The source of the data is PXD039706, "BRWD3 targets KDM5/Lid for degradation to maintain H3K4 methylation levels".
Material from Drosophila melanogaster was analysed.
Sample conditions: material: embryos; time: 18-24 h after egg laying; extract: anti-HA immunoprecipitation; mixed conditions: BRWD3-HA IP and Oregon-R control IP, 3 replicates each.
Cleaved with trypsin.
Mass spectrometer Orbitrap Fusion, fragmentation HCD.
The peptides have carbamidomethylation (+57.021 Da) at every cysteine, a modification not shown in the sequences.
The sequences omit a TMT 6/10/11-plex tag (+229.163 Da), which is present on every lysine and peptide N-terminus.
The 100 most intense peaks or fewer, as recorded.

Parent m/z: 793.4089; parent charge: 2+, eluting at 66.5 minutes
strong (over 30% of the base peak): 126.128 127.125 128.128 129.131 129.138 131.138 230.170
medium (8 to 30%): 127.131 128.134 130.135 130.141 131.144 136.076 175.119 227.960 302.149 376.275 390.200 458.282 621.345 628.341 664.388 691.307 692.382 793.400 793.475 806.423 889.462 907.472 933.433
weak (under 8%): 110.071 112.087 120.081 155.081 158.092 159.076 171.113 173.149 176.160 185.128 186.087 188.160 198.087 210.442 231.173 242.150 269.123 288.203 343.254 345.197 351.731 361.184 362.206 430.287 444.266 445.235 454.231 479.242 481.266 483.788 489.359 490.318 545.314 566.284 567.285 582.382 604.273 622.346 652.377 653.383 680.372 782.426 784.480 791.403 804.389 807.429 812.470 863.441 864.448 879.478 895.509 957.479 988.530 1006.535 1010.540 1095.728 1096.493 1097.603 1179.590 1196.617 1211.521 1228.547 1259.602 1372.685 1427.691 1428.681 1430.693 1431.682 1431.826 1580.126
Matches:
1. CWDLEYNK	secure
Modified residues: only the fixed ones
Precursor error: +1.3 ppm
Share of listed intensity explained: 57%
Cleavages seen: 7 of 7
Precursor neutral mass: 1584.803 Da
Peak identities: tag reporter at 131.14, whole tag at 230.17, tag reporter at 126.13, tag reporter at 129.13, tag reporter at 128.13, tag reporter at 127.13, tag reporter at 129.14, tag reporter at 127.13, tag reporter at 130.14, tag reporter at 130.14, tag reporter at 128.13, b3+ at 691.31, tag reporter at 131.14, y1+ at 376.28, b1+ at 390.20, b5+ at 933.43, Y immonium at 136.08, y3+ at 653.38, y5+ at 895.51, y2+ at 490.32, b4+ at 804.39, y6+ at 1010.54, a1+ at 362.21, b6+ at 1096.49, y7+ at 1196.62, whole tag iso1 at 231.17, y4+ at 782.43, y7-NH3+ at 1179.59